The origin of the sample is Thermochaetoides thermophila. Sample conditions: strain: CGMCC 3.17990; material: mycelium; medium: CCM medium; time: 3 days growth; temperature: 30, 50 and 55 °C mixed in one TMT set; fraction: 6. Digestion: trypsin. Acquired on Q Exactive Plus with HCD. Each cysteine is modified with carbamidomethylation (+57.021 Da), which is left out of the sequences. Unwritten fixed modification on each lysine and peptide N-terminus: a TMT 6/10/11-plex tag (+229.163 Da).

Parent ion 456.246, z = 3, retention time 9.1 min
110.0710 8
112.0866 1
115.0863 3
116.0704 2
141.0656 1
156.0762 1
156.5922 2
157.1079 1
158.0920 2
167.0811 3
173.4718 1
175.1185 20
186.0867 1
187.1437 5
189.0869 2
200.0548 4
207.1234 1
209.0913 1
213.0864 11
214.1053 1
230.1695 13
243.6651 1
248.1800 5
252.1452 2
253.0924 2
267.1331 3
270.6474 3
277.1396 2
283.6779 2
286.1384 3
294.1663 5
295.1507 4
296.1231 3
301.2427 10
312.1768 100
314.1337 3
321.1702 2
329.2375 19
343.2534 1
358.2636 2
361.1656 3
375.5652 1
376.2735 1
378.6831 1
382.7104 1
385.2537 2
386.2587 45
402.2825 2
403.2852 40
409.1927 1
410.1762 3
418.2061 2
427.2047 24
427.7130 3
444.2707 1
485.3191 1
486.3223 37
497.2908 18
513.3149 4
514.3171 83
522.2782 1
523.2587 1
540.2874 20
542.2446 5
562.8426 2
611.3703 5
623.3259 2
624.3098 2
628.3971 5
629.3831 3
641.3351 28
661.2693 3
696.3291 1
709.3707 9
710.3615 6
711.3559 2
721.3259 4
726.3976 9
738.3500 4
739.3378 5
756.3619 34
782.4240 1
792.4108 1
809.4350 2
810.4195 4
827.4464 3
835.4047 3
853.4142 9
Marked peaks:
* 110.0710 = imm(H)
* 112.0866 = imm(R-NH3)
* 156.5922 = y2++
* 157.1079 = y1-H2O+
* 158.0920 = y1-NH3+
* 175.1185 = y1+
* 186.0867 = int. GQ
* 213.0864 = int. PN[+0.9840]
* 214.1053 = y3++
* 230.1695 = whole tag
* 253.0924 = int. DH
* 270.6474 = y4++
* 294.1663 = y2-H2O+
* 295.1507 = y2-NH3+
* 296.1231 = int. PN[+0.9840]T-H2O
* 301.2427 = a1+
* 312.1768 = y2+
* 314.1337 = int. PN[+0.9840]T
* 321.1702 = y5++
* 329.2375 = b1+
* 358.2636 = a2+
* 378.6831 = y6++
* 386.2587 = b2+
* 409.1927 = y3-H2O+
* 410.1762 = y3-NH3+
* 418.2061 = y7-H2O++
* 427.2047 = y3+
* 486.3223 = a3+
* 497.2908 = b3-NH3+
* 514.3171 = b3+
* 522.2782 = y4-H2O+
* 523.2587 = y4-NH3+
* 540.2874 = y4+
* 542.2446 = int. PN[+0.9840]TID
* 611.3703 = b4+
* 623.3259 = y5-H2O+
* 624.3098 = y5-NH3+
* 641.3351 = y5+
* 709.3707 = b5-NH3+
* 726.3976 = b5+
* 738.3500 = y6-H2O+
* 739.3378 = y6-NH3+
* 756.3619 = y6+
* 809.4350 = b6-H2O+
* 810.4195 = b6-NH3+
* 827.4464 = b6+
* 835.4047 = y7-H2O+
* 853.4142 = y7+
Best match: VGQPN[+0.9840]TIDHR
Match confidence: almost certain, 99%
Also possible: none in contention
Elemental formula: C55[13C]4H96N17[15N]O19
Cleavages seen: 9 of 9
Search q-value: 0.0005
Organism: Chaetomium thermophilum
Neutral mass: 1365.716 Da
Residues whose order the peaks leave open: none